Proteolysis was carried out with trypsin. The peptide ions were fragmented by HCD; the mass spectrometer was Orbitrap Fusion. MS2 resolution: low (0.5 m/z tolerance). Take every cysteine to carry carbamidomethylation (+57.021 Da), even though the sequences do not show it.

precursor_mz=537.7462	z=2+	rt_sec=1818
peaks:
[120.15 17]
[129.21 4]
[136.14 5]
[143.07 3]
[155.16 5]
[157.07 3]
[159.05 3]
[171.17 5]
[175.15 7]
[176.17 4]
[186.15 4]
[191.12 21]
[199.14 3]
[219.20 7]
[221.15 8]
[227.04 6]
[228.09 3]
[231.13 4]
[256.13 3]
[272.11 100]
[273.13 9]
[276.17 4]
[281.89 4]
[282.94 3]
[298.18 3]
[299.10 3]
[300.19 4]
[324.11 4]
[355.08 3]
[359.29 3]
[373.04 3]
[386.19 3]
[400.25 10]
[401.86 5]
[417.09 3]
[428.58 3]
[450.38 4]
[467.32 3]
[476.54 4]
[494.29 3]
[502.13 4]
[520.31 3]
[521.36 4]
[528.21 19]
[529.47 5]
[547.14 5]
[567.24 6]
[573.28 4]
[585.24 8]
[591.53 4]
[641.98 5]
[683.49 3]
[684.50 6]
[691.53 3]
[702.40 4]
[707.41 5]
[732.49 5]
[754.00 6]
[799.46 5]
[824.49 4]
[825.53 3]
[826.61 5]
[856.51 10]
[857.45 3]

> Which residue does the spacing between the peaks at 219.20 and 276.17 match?
Here the gap is 56.97, a match for glycine (G) with its residue mass of 57.02.

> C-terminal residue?
Arginine (R).

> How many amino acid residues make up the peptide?
The peptide has 10 residues.

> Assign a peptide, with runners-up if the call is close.
1) AFGPEADDPR, probability 99%

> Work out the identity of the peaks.
imm(F) 120.15
y_1 175.15
a_2 191.12
b_2 219.20
y_2 272.11
b_3 276.17
y_7^2 400.25
y_6 702.40
y_7 799.46
y_8 856.51
y_8 iso1 857.45